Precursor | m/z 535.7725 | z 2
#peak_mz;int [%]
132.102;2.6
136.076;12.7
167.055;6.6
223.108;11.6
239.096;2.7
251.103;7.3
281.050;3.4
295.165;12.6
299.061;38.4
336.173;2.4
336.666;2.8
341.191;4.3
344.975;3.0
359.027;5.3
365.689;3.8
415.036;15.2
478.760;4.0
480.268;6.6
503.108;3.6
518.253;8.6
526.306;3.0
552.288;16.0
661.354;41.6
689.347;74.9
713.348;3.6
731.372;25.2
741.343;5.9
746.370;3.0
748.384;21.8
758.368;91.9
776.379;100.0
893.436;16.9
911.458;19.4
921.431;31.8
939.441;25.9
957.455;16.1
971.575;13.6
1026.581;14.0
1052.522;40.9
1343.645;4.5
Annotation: 132.102 (y_1) | 136.076 (immonium Y) | 223.108 (internal-SY-CO) | 251.103 (internal-SY) | 295.165 (y_2) | 336.173 (b_6-H2O²⁺) | 336.666 (b_6-NH3²⁺) | 341.191 (b_3) | 552.288 (b_5) | 661.354 (a_6) | 689.347 (b_6) | 748.384 (a_7) | 758.368 (b_7-H2O) | 776.379 (b_7) | 921.431 (b_8-H2O) | 939.441 (b_8)
Best candidate: SPRPNHSYI (99%)
Mods: none; Elemental formula: C47H71N15O14; Calculated mass: 1069.5305 Da; Mass error: -0.0 ppm; Bond coverage: 5 of 8; Protein's organism: Homo sapiens; Precursor neutral mass: 1069.530 Da

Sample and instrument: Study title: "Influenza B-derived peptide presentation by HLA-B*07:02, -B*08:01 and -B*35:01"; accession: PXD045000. This sample is of Homo sapiens origin. Sample conditions: strain: C1R.B*07:02; material: B-lymphoblastoid cells; genotype: transfected with HLA-B*07:02; treatment: uninfected; extract: HLA class I peptides immunopurified with W6/32 antibody; fraction: pool 9. No digest: the peptides were measured without adding a protease. Measurements were performed with Q Exactive as the instrument.